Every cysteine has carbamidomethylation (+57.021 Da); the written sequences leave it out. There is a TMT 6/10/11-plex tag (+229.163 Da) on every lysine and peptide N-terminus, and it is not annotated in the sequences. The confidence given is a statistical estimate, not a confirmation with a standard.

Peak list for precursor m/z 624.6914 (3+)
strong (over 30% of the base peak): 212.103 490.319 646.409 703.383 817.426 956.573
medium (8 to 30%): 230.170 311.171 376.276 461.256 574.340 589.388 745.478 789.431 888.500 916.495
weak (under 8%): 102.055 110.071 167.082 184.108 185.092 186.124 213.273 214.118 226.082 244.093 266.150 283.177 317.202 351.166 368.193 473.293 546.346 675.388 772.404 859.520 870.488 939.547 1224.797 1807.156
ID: SGSLENVPNVGVNK
Probability: 0.99
Modifications: only the fixed ones | Molecular formula: C75[13C]8H140N20[15N]2O26 | Monoisotopic mass: 1871.0518 Da | Precursor error: +0.3 ppm | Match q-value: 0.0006 | Measured neutral mass: 1871.052 Da | Order not fixed by the main ion series: G2-S3
Marked peaks: immonium E 102.055; internal PN-CO 184.108; internal NV-CO 186.124; internal PN 212.103; internal NV 214.118; internal EN-H2O 226.082; intact tag 230.170; internal EN 244.093; internal NVP 311.171; b(1) 317.202; internal PNVG 368.193; y(1) 376.276; b(3) 461.256; y(2)-NH3 473.293; y(2) 490.319; a(4) 546.346; b(4) 574.340; y(3) 589.388; y(4) 646.409; a(5) 675.388; b(5) 703.383; y(5) 745.478; a(6) 789.431; b(6) 817.426; y(6) 859.520; a(7) 888.500; b(7) 916.495; y(7)-NH3 939.547; y(7) 956.573

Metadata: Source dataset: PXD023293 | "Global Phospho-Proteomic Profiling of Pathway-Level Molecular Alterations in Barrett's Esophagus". Organism(s): Homo sapiens. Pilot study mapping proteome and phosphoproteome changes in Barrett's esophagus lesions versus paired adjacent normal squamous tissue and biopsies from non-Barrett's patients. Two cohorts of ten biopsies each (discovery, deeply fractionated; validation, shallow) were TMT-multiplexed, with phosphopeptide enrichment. Conditions of this sample: material: esophageal biopsy; multiplexed: Barrett's esophagus, paired adjacent normal and non-Barrett's control biopsies. Proteins were cut into peptides with trypsin. Instrument: Q Exactive HF-X. Charge deconvolution was applied to those fragments whose charge was readable.